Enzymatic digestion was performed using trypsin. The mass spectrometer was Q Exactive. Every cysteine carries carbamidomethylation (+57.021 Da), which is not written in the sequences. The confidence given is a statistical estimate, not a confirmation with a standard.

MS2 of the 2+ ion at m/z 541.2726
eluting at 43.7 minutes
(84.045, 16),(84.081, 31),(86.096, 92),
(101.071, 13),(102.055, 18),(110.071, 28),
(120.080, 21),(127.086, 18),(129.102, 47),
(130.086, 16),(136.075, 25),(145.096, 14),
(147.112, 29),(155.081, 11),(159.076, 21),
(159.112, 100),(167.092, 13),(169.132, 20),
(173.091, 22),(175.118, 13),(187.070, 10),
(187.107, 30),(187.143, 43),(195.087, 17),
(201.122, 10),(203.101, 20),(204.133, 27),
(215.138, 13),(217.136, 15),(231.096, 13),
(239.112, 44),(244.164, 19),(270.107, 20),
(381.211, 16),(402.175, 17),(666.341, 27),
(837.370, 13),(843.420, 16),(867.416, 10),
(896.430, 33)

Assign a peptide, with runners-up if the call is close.
1) THYITFDGK [90%]

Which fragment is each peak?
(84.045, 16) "unknown",(84.081, 31) "K-NH3 immonium",(86.096, 92) "L/I immonium",
(101.071, 13) "unknown",(102.055, 18) "unknown",(110.071, 28) "H immonium",
(120.080, 21) "F immonium",(127.086, 18) "unknown",(129.102, 47) "y1-H2O",
(130.086, 16) "y1-NH3",(136.075, 25) "Y immonium",(145.096, 14) "unknown",
(147.112, 29) "y1",(155.081, 11) "unknown",(159.076, 21) "unknown",
(159.112, 100) "unknown",(167.092, 13) "unknown",(169.132, 20) "unknown",
(173.091, 22) "unknown",(175.118, 13) "unknown",(187.070, 10) "unknown",
(187.107, 30) "y2-NH3",(187.143, 43) "unknown",(195.087, 17) "unknown",
(201.122, 10) "unknown",(203.101, 20) "unknown",(204.133, 27) "y2",
(215.138, 13) "unknown",(217.136, 15) "unknown",(231.096, 13) "unknown",
(239.112, 44) "b2",(244.164, 19) "unknown",(270.107, 20) "unknown",
(381.211, 16) "unknown",(402.175, 17) "b3",(666.341, 27) "unknown",
(837.370, 13) "unknown",(843.420, 16) "y7",(867.416, 10) "unknown",
(896.430, 33) "unknown"

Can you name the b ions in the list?
b2 and b3.

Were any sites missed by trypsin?
No missed sites.